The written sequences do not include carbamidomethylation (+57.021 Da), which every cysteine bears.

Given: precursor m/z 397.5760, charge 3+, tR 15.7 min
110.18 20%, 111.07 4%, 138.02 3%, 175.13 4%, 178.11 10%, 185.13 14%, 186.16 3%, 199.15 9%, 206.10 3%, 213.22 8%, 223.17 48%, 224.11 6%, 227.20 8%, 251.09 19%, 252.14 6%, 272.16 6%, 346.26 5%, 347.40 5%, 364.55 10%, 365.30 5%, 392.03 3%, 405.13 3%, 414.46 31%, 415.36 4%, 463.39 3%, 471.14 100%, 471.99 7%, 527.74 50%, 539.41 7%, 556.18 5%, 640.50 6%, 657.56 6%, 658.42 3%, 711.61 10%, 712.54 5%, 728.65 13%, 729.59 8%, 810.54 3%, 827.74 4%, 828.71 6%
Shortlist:
  HIIVATGARPR (near certain)
Modifications: none
Error: +1.5 ppm
Intensity explained: 74%
Cleavages seen: 7 of 10
Measured neutral mass: 1189.706 Da
Stretches of unproven order: T6-R9
Fragment ions:
mz,ion
110.18,Imm-H
175.13,y1
223.17,a2
251.09,b2
272.16,y2
364.55,b3 or y7++
414.46,y8++
463.39,b4
471.14,y9++
527.74,y10++
539.41,y5-NH3
657.56,y6
711.61,y7-NH3
712.54,y7-NH3 isotope
728.65,y7
729.59,y7 isotope
810.54,y8-NH3
827.74,y8

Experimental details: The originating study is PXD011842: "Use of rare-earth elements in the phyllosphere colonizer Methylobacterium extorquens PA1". The sample comes from Methylorubrum extorquens PA1. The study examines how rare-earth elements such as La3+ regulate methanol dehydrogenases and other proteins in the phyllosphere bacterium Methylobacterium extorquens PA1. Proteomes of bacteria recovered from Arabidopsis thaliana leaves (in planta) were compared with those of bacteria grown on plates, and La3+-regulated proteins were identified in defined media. Peptides were generated by digestion with trypsin. Instrument = Orbitrap Fusion; fragmentation = HCD. Fragment m/z values are accurate only to about 0.5.